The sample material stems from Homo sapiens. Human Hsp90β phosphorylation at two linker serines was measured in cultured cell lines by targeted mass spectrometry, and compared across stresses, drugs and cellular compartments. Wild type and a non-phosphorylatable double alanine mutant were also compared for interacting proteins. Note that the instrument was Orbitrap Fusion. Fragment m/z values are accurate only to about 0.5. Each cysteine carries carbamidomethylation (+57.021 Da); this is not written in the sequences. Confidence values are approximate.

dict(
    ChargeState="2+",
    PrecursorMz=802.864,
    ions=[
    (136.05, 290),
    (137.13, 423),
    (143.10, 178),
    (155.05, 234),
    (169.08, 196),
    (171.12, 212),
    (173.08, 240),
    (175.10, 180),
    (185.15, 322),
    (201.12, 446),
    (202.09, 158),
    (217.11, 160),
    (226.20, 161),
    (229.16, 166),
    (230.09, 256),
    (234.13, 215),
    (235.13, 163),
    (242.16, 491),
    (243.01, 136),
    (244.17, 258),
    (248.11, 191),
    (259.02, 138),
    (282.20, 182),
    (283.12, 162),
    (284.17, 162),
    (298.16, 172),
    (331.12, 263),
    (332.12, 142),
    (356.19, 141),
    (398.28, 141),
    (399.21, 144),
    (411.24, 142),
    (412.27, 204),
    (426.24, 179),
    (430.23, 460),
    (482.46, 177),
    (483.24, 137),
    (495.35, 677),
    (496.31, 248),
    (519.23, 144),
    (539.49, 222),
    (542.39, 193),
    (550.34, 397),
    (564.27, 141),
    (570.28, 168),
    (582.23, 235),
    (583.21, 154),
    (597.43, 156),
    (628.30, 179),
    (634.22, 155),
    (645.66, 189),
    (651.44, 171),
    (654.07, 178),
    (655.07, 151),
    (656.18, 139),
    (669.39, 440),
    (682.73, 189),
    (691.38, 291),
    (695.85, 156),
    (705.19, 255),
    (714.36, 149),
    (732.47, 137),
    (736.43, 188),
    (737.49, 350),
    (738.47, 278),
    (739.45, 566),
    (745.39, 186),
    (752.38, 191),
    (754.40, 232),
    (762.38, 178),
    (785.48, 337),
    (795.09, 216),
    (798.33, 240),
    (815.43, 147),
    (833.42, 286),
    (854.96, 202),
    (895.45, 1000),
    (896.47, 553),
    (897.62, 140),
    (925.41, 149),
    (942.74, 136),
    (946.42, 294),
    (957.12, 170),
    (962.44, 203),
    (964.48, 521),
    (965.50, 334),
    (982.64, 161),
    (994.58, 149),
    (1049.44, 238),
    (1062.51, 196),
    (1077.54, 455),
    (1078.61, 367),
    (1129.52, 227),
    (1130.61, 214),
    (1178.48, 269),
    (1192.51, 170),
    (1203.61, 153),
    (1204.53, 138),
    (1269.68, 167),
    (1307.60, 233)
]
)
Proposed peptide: VTNDIS[+79.9663]PESSPGVGR[+10.0083] (0.99)
PTMs: phosphorylation on S6 and a heavy SILAC label on R15; Elemental formula: C56[13C]6H104N15[15N]4O28P; Monoisotopic mass: 1603.7118 Da; Matched intensity: 34%; Protein: Pericentriolar material 1 protein (PCM1, Q15154); Precursor neutral mass: 1603.713 Da; Order taken from the database: V1-T2, N3-D4, G12-V13
Marked peaks: 173.08 (a2); 185.15 (y1); 201.12 (b2); 242.16 (y2); 298.16 (b3-NH3); 398.28 (y4); 412.27 (b4-H2O); 430.23 (b4); 495.35 (y5); 496.31 (y5 isotope); 582.23 (y6); 669.39 (y7); 798.33 (y8); 895.45 (y9); 896.47 (y9 isotope); 925.41 (b9-H3PO4); 964.48 (y10-H3PO4); 965.50 (y10-H3PO4 isotope); 1062.51 (y10); 1077.54 (y11-H3PO4); 1078.61 (y11-H3PO4 isotope); 1192.51 (y12-H3PO4)